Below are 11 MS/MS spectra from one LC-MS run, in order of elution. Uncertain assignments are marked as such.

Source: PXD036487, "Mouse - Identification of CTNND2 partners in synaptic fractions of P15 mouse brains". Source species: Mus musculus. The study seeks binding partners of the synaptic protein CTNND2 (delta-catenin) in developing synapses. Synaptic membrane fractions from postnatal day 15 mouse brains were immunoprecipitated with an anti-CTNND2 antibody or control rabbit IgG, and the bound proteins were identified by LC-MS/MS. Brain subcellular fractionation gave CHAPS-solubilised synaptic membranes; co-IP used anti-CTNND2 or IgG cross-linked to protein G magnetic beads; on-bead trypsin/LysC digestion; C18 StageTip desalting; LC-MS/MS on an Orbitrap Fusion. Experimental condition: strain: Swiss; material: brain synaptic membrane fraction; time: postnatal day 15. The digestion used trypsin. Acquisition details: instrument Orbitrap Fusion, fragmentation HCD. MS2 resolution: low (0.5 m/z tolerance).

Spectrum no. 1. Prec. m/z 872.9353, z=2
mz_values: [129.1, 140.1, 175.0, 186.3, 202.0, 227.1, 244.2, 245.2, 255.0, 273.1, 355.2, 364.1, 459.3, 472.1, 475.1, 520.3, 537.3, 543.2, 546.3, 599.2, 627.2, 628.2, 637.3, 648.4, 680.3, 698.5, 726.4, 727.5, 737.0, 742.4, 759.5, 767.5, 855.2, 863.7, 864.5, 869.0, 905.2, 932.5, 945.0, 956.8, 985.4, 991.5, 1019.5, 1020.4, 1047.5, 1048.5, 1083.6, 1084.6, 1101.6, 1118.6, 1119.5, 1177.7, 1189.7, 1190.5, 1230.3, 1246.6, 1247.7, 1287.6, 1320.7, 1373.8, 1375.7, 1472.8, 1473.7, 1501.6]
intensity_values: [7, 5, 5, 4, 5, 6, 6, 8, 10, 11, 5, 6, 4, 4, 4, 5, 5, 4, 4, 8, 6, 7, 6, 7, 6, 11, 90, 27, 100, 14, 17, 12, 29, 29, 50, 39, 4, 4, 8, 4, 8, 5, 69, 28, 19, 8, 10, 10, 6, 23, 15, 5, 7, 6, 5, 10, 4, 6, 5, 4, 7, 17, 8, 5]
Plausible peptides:
#1 GGSAPEGAAYAAPR(me)GSSPK, fairly confident
Annotated peaks: 129.1 (y1-18); 202.0 (b3); 227.1 (y2-17); 244.2 (y2); 245.2 (a4); 255.0 (b4-18); 273.1 (b4); 475.1 (y5); 599.2 (a8); 680.3 (b9-18); 698.5 (b9); 737.0 (y15^2); 742.4 (y7); 863.7 (prec-18^2); 932.5 (b11); 985.4 (b12-18); 1047.5 (y10); 1048.5 (y10 M+1); 1101.6 (y11-17); 1118.6 (y11); 1119.5 (y11 M+1); 1189.7 (y12); 1190.5 (y12 M+1); 1246.6 (y13); 1247.7 (y13 M+1); 1375.7 (y14); 1472.8 (y15); 1473.7 (y15 M+1); 1501.6 (b17)

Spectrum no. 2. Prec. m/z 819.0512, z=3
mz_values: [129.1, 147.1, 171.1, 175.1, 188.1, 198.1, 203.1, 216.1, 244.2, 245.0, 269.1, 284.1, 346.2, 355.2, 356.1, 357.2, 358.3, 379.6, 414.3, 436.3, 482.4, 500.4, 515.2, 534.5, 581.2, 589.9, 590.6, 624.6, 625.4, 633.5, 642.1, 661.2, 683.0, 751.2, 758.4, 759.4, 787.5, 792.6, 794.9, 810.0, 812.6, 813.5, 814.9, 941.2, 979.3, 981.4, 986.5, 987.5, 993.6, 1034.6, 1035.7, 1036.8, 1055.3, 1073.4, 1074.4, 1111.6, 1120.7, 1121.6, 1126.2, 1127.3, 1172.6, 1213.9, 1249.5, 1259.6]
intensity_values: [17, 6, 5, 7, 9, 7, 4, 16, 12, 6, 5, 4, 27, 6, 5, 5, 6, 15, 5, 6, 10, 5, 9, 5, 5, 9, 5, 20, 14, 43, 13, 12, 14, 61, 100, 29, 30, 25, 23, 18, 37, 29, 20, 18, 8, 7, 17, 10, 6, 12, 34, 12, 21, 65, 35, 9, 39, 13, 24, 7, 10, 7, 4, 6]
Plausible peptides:
#1 QSPAN(deam)GHSSTNNSVSDLPSTTQPK, fairly confident
Annotated peaks: 129.1 (y1-18); 147.1 (y1); 188.1 (a2); 198.1 (b2-18); 216.1 (b2); 244.2 (y2); 355.2 (y3-17); 436.3 (y8^2); 589.9 (b12-18^2); 633.5 (b13-18^2); 642.1 (b13^2); 661.2 (y6); 683.0 (b14-18^2); 758.4 (y7); 759.4 (y7 M+1); 792.6 (b16^2); 794.9 (y15^2); 979.3 (y19^2); 986.5 (y9); 987.5 (y9 M+1); 1073.4 (y10); 1074.4 (y10 M+1); 1111.6 (y22-18^2); 1120.7 (y22^2); 1172.6 (y11); 1259.6 (y12)

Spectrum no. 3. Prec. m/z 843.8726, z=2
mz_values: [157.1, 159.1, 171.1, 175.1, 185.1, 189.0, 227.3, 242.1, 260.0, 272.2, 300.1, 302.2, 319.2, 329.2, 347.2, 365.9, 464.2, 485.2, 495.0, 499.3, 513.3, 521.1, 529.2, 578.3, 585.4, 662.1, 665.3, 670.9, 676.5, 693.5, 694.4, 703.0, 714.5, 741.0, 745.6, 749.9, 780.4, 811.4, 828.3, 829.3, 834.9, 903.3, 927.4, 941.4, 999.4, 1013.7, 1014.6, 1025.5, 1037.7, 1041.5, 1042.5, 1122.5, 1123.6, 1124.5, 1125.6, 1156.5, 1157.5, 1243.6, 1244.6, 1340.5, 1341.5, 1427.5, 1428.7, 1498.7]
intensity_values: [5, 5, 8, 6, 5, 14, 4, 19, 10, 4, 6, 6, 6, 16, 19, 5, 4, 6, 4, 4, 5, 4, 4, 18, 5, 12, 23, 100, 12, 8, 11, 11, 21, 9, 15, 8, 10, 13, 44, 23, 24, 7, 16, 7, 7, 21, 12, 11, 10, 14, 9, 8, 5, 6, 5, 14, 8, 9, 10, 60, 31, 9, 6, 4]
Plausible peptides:
#1 STASPSNN(deam)VYSGGSMAR, tentative
#2 STASPSN(deam)NVYSGGSMAR, tentative
Annotated peaks under the best match: 157.1 (y1-18); 171.1 (b2-18); 175.1 (y1); 189.0 (b2); 242.1 (b3-18); 260.0 (b3); 319.2 (a4); 329.2 (b4-18); 347.2 (b4); 464.2 (y4); 513.3 (b6-18); 521.1 (y5); 578.3 (y6); 665.3 (y7); 670.9 (y13^2); 714.5 (y14^2); 741.0 (y15-18^2); 749.9 (y15^2); 811.4 (y8-17); 828.3 (y8); 829.3 (y8 M+1); 834.9 (prec-18^2); 927.4 (y9); 1042.5 (y10); 1156.5 (y11); 1157.5 (y11 M+1); 1243.6 (y12); 1340.5 (y13); 1341.5 (y13 M+1); 1427.5 (y14); 1428.7 (y14 M+1); 1498.7 (y15)

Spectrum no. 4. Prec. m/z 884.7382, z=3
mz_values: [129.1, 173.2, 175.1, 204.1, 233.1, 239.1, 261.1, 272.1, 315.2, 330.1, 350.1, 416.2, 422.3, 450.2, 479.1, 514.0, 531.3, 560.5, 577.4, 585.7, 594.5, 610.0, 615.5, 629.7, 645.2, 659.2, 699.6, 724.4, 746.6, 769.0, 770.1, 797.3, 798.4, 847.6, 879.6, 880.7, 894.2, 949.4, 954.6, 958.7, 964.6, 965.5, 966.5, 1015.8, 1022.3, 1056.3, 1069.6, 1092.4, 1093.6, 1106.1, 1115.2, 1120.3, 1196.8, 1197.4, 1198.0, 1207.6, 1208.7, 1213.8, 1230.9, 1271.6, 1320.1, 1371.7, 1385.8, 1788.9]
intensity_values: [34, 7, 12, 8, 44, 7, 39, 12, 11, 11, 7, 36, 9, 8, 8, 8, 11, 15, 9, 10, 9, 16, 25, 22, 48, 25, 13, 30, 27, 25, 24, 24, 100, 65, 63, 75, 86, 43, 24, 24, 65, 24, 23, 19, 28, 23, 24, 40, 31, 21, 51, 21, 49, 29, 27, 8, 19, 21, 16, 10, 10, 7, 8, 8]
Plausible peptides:
#1 IFYGEKQPEDESHQAFSQN(deam)GSPR, confident
Annotated peaks: 175.1 (y1); 233.1 (a2); 261.1 (b2); 272.1 (y2); 330.1 (y6^2); 416.2 (y4); 531.3 (y5); 615.5 (y11^2); 659.2 (y6); 746.6 (b19^3); 798.4 (y21^3); 880.7 (b15^2); 894.2 (y16^2); 964.6 (y9); 965.5 (y9 M+1); 1022.3 (y18^2); 1092.4 (y10 or b9); 1106.1 (y20-18^2); 1115.2 (y20^2); 1196.8 (y21^2); 1207.6 (b10)

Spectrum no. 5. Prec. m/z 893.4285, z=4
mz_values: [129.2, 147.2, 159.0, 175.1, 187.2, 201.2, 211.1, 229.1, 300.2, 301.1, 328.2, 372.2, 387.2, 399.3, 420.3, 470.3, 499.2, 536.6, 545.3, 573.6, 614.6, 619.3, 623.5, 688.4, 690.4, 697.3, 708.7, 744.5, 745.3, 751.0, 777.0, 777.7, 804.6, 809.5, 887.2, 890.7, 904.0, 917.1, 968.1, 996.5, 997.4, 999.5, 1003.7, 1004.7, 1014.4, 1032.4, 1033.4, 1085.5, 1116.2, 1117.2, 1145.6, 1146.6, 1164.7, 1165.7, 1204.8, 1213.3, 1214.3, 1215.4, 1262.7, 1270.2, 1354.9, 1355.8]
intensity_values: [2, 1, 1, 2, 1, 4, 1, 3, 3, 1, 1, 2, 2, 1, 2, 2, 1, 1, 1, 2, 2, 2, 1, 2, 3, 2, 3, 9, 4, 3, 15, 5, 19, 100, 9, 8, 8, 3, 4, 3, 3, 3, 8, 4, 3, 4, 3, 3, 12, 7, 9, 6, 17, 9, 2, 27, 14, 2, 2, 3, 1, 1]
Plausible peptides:
#1 DLASTGSQGSQLPPPQAQAQPSGTGGSVSGPDRYDR via the M+1 peak, fairly confident
Annotated peaks: 201.2 (a2); 229.1 (b2); 300.2 (b3); 744.5 (y22^3); 777.0 (y23^3); 804.6 (y16^2); 809.5 (y24^3); 887.2 (b10-17); 904.0 (y18^2); 968.1 (y19^2); 1003.7 (y20^2); 1014.4 (b11-18); 1032.4 (b11); 1033.4 (b11 M+1); 1116.2 (y22^2); 1145.6 (b12); 1146.6 (b12 M+1); 1164.7 (y23^2); 1213.3 (y24^2)

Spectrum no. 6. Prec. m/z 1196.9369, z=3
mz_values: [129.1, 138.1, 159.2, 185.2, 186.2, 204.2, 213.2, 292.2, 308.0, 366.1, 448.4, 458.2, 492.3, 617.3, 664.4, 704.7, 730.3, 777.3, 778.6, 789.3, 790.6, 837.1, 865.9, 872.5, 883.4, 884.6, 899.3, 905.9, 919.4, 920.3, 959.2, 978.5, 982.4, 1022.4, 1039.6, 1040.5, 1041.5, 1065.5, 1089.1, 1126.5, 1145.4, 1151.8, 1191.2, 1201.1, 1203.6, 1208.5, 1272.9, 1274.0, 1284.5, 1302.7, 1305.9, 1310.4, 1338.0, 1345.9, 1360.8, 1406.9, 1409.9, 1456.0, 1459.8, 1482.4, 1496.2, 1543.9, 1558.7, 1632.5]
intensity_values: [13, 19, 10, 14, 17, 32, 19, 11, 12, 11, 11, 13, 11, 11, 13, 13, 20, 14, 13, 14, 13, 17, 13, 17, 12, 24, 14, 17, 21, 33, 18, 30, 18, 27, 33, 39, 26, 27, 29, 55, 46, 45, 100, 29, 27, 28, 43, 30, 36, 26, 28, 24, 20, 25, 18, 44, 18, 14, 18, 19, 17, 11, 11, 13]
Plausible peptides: none found

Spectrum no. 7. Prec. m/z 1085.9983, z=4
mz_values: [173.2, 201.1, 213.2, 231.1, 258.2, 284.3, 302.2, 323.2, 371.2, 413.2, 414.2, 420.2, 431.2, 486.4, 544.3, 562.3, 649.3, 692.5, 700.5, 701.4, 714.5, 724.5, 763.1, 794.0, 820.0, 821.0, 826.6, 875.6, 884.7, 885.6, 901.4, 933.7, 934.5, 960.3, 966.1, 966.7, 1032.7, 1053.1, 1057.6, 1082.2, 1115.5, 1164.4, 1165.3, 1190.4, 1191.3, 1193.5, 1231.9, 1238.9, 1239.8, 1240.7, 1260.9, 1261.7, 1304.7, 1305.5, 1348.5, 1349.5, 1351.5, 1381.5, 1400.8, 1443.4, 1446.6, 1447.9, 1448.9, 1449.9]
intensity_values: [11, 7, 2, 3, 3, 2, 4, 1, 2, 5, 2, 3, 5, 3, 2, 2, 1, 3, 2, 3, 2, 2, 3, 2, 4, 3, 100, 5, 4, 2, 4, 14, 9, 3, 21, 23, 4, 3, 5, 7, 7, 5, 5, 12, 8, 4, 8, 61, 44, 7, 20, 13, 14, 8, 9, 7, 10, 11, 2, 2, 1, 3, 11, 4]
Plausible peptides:
#1 SLTEMSSDFGHSS(ph)PPPQPPSMNSLSSENRFHSLPFSLTK, tentative
#2 SLTEMSS(ph)DFGHSSPPPQPPSMNSLSSENRFHSLPFSLTK, doubtful
#3 SLTEMSSDFGHS(ph)SPPPQPPSMNSLSSENRFHSLPFSLTK, doubtful
Annotated peaks under the best match: 173.2 (a2); 201.1 (b2); 231.1 (y2-17); 284.3 (b3-18); 302.2 (b3); 413.2 (b4-18); 414.2 (b4-18 M+1); 544.3 (b5-18); 562.3 (b5); 649.3 (b6); 692.5 (y6); 884.7 (b17-98^2); 933.7 (y25^3 or b17^2); 966.1 (y26^3); 1032.7 (y18^2); 1190.4 (y21^2); 1238.9 (y22^2); 1260.9 (y34^3); 1261.7 (b12-18); 1304.7 (y35^3); 1348.5 (b13-98); 1349.5 (b13-98 M+1); 1351.5 (y24^2)

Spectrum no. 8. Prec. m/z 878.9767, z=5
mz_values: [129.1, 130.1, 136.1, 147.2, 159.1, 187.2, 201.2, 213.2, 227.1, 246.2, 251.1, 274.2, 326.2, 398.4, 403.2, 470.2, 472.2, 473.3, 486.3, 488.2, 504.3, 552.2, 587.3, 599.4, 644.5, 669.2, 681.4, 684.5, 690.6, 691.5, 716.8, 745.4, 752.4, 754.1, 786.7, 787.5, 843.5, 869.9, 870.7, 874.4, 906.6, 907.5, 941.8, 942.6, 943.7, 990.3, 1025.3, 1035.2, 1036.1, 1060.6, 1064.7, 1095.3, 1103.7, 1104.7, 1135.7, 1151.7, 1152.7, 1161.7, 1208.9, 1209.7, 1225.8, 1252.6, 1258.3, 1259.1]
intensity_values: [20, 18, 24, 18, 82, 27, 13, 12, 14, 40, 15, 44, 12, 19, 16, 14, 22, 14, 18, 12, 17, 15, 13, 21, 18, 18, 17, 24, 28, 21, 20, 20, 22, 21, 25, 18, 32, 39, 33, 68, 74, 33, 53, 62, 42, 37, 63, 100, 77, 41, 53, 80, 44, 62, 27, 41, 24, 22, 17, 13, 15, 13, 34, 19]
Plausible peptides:
#1 SWETLPFGHTHFDYSGDAASIWASGGHMDQMM(ox)FSDHSTK via the M+3 peak, tentative
#2 SWETLPFGHTHFDYSGDAASIWASGGHMDQM(ox)MFSDHSTK via the M+3 peak, doubtful
#3 SWETLPFGHTHFDYSGDAASIWASGGHM(ox)DQMMFSDHSTK via the M+3 peak, doubtful
#4 SWETLPFGHTHFDYSGDAASIWASGGHM(ox)DQ(deam)MMFSDHSTK via the M+2 peak, doubtful
Annotated peaks under the best match: 129.1 (y1-18); 136.1 (immonium Y); 147.2 (y1); 159.1 (immonium W); 246.2 (a2); 274.2 (b2); 403.2 (b3); 472.2 (y4); 486.3 (b4-18); 504.3 (b4); 587.3 (y5); 599.4 (b5-18); 906.6 (y16^2); 941.8 (y17^2); 1025.3 (b18^2); 1035.2 (y18^2); 1060.6 (b19^2); 1151.7 (b21-18^2 or y31-18^3); 1161.7 (y21-18^2); 1225.8 (y33^3); 1258.3 (y34^3)

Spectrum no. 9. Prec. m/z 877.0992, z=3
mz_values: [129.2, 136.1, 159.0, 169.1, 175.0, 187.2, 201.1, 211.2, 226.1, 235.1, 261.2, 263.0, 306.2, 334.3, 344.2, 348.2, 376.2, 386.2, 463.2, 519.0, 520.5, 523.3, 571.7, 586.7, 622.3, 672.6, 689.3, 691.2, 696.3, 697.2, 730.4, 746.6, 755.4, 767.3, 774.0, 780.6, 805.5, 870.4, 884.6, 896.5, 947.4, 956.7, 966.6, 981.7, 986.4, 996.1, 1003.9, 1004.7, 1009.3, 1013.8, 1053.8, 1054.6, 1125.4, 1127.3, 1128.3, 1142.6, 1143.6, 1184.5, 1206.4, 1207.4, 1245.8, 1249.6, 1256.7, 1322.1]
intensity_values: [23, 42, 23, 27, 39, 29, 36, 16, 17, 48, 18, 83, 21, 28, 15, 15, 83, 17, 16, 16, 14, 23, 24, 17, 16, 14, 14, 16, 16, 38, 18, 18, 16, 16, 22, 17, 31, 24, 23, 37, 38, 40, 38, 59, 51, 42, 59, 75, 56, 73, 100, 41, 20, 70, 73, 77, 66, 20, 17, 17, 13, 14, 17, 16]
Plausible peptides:
#1 DFLFVNTEDEYIPDAESVRLQK via the M+1 peak, confident
Annotated peaks: 136.1 (immonium Y); 235.1 (a2); 263.0 (b2); 348.2 (a3); 376.2 (b3); 523.3 (b4); 622.3 (b5); 730.4 (y6); 896.5 (y15^2); 947.4 (y16^2); 966.6 (b8); 1003.9 (y17^2); 1053.8 (y18^2); 1127.3 (y19^2); 1142.6 (y10); 1143.6 (y10 M+1)

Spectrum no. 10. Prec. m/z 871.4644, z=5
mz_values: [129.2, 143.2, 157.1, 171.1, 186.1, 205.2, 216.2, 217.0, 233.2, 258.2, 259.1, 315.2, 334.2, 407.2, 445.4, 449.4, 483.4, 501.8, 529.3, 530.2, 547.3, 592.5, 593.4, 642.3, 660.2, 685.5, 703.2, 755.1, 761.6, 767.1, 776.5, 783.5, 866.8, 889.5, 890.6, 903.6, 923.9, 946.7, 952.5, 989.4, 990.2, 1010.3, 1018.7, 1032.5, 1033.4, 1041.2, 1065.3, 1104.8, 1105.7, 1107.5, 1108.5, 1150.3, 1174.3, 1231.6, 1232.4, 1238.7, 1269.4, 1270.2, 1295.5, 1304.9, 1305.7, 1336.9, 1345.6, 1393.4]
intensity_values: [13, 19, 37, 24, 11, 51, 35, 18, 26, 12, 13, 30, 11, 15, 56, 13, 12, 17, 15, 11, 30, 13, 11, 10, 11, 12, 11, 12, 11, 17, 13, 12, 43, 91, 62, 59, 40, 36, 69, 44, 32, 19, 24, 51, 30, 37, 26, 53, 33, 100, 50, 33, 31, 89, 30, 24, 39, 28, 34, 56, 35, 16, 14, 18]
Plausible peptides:
#1 TMTNVLGDSIGAAVIEHLSQRELELQEAELTLPSLGKPYK via the M+2 peak, fairly confident
Annotated peaks: 129.2 (y1-18); 205.2 (a2); 233.2 (b2); 334.2 (b3); 407.2 (y3); 445.4 (y8^2); 501.8 (y9^2); 529.3 (b5-18); 547.3 (b5); 592.5 (y5); 642.3 (b6-18); 660.2 (b6); 889.5 (y8); 890.6 (y8 M+1); 1032.5 (b10); 1033.4 (b10 M+1); 1041.2 (y27^3); 1107.5 (y30^3); 1174.3 (y32^3); 1231.6 (b13); 1269.4 (y35^3); 1345.6 (y12)

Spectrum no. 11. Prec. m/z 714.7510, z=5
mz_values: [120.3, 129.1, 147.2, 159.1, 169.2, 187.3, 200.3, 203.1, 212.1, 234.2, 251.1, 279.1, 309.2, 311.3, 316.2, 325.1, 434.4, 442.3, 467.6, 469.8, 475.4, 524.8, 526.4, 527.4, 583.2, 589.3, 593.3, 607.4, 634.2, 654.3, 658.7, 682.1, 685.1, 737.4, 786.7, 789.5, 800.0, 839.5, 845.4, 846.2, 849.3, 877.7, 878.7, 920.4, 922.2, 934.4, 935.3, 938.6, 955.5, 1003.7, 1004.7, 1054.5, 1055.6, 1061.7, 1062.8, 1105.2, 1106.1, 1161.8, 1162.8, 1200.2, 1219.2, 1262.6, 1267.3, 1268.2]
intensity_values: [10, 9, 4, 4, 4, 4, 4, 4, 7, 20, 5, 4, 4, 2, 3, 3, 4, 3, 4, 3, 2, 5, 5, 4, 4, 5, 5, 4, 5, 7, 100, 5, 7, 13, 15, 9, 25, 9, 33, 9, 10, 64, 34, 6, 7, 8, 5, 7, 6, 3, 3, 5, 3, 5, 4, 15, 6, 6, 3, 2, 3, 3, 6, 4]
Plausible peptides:
#1 FMVQTIFAPPNISDMEAVWKEAKPDELMDSK via the M+2 peak, fairly confident
Annotated peaks: 120.3 (immonium F); 129.1 (y1-18); 147.2 (y1); 159.1 (immonium W); 234.2 (y2); 251.1 (a2); 279.1 (b2); 589.3 (b5-18); 593.3 (y5); 607.4 (b5); 737.4 (y19^3); 845.4 (y22^3); 877.7 (y23^3); 920.4 (b8-18); 934.4 (y8); 935.3 (y8 M+1); 1061.7 (y18^2); 1105.2 (y19^2); 1161.8 (y20^2); 1262.6 (y11); 1267.3 (y22^2)